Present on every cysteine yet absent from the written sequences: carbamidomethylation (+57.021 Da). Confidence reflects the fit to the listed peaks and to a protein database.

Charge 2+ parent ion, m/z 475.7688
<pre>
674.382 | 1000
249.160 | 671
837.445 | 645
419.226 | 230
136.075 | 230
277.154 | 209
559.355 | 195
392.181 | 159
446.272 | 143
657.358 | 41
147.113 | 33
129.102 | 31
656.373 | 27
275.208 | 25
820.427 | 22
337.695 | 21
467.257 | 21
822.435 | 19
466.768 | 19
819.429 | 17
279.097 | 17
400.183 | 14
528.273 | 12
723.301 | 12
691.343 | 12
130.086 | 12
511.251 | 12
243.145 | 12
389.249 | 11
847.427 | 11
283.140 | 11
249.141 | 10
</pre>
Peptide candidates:
#1 IYDLGNKK (near certain)
Molecular formula: C43H71N11O13 | Bond coverage: 7 of 7 | Protein: Pre-mRNA-splicing factor prp12 (prp12, Q9UTT2) | Species: Schizosaccharomyces pombe | Residues the ladder does not order: none
Peak labels:
<pre>
674.382 | 1000 (y6)
249.160 | 671 (a2)
837.445 | 645 (y7)
419.226 | 230 (y7(2+))
136.075 | 230 (imm(Y))
277.154 | 209 (b2)
559.355 | 195 (y5)
392.181 | 159 (b3)
446.272 | 143 (y4)
657.358 | 41 (y6-NH3)
147.113 | 33 (y1)
129.102 | 31 (y1-H2O)
656.373 | 27 (y6-H2O)
275.208 | 25 (y2)
820.427 | 22 (?)
337.695 | 21 (y6(2+))
467.257 | 21 (prec-NH3(2+))
822.435 | 19 (?)
466.768 | 19 (prec-H2O(2+))
819.429 | 17 (y7-H2O)
279.097 | 17 (internal YD)
400.183 | 14 (internal DLGN)
528.273 | 12 (?)
723.301 | 12 (?)
691.343 | 12 (?)
130.086 | 12 (y1-NH3)
511.251 | 12 (?)
243.145 | 12 (internal NK)
389.249 | 11 (y3)
847.427 | 11 (?)
283.140 | 11 (?)
249.141 | 10 (?)
</pre>

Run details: The sample is from Schizosaccharomyces pombe. Recorded for this sample: strain: h- cwf28-TAP::KanMX4; genotype: Cwf28 C-terminally TAP-tagged; material: tandem affinity purification eluate from cells; treatment: bait: Cwf28-TAP; medium: YE + 5S, 32 °C; extract: tandem affinity purification, tryptic digest. Proteins were digested with trypsin. Instrument: LTQ Orbitrap Elite; fragmentation: HCD.